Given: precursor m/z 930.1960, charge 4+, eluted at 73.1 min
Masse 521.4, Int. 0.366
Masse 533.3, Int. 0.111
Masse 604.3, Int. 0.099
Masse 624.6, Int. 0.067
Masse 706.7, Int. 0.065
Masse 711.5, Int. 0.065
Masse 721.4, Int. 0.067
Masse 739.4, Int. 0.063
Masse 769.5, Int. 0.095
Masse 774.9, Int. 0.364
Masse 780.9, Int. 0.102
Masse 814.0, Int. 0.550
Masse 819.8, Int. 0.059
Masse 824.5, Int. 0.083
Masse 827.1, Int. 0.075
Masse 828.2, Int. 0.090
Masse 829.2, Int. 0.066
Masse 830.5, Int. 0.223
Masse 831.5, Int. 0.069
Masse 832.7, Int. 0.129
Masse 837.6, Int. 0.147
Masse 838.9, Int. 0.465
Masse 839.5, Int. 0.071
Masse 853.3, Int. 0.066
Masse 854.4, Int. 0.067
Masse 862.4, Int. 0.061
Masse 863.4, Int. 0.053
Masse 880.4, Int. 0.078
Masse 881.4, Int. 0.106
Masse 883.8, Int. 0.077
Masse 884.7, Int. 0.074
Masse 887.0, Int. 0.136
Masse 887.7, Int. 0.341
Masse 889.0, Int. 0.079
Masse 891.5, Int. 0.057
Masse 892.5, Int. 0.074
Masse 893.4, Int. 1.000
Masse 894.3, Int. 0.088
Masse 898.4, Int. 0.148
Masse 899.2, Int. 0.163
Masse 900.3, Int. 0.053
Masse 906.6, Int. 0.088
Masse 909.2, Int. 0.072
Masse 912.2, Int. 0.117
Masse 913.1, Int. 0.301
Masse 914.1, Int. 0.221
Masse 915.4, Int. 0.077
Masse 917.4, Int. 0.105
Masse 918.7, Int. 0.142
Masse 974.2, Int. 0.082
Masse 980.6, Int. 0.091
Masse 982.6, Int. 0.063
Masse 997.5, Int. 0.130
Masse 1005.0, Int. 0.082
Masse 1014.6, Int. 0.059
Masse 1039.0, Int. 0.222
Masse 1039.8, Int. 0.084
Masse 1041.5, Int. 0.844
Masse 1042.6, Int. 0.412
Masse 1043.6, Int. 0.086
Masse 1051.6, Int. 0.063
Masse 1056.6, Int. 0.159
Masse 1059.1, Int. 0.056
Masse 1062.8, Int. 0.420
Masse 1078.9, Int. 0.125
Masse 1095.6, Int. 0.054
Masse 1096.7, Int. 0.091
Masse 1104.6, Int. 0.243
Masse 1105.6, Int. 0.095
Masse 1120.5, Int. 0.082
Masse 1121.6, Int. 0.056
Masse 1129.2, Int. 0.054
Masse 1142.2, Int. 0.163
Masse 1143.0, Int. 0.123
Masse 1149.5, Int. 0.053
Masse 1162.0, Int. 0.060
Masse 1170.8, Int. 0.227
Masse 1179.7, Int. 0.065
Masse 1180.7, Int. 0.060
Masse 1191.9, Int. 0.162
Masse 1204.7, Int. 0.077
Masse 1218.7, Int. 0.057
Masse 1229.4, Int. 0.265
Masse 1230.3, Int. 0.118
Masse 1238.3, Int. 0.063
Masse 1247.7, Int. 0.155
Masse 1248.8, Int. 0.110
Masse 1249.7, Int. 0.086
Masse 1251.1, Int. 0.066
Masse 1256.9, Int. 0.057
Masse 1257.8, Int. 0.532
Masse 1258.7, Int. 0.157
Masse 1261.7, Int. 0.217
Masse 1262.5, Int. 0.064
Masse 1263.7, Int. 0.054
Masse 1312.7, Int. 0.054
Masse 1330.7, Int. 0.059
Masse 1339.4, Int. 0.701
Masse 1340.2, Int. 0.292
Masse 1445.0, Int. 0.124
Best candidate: GFTNWHIVEEQKDPDPDFTTVGYPNPEAPAAFK
Confidence: 90%
Molecular formula: C171H241N41O53; Monoisotopic mass: 3716.7423 Da; Precursor mass error: +3.4 ppm; Intensity explained: 46%; Bond coverage: 12 of 32; Organism: Butyrivibrio fibrisolvens; Neutral mass: 3716.755 Da; Order not shown by the fragments: G1-D15, P24-N25, P26-E27, P29-K33
Peak labels: 533.3 y5+; 604.3 y6+; 830.5 y8+; 1041.5 y10+; 521.4 y10++; 1204.7 y11+; 1261.7 y12+; 913.1 y17++; 899.2 b15++; 1005.0 b17++; 1078.9 b18++; 1129.2 b19++; 1179.7 b20++; 1229.4 b21++; 1257.8 b22++; 838.9 b22+++; 1339.4 b23++; 893.4 b23+++; 1445.0 b25++; 1039.0 b27+++; 1062.8 b28+++; 831.5 y8+ M+1; 1042.6 y10+ M+1; 1262.5 y12+ M+1

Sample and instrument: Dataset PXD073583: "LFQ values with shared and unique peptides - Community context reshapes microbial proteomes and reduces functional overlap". Synthetic consortia of gut-derived bacteria were grown as single cultures, pairwise cultures and four-member communities in YCFA medium with wheat straw fiber or fructose as the carbon source. Proteomes of cell pellets and supernatants were profiled to test how community partners, versus carbon source, shape each species' protein abundance and functional overlap. The sample: medium: YCFA medium. Digestion: trypsin. Which fragmentation method? CID. Fragments were measured at unit resolution, so match them within 0.5 m/z.